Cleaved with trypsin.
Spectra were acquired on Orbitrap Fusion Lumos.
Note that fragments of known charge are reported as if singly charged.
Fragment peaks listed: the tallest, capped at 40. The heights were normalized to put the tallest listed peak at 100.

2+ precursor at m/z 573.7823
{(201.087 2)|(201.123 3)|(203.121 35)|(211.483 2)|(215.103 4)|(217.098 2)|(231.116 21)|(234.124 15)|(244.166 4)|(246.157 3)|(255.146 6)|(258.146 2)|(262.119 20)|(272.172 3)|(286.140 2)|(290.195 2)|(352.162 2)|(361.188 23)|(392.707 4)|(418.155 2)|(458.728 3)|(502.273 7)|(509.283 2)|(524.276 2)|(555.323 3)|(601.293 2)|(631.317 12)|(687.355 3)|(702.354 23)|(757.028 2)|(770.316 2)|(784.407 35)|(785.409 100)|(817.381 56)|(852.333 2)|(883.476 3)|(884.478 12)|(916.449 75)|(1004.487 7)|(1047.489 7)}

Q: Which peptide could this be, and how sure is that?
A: VMVDAEQQAR
Certainty: very high

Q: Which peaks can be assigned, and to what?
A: 246.157: y2, 502.273: y4, 631.317: y5, 702.354: y6, 817.381: y7, 916.449: y8, 458.728: y8++, 1047.489: y9, 231.116: b2, 203.121: a2, 201.087: internal AE, 215.103: internal VD, 286.140: internal VDA

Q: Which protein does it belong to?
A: DNA-binding protein RAP1 (RAP1, P11938), residues 266 to 275.

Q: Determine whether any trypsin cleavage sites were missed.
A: Missed sites: 0.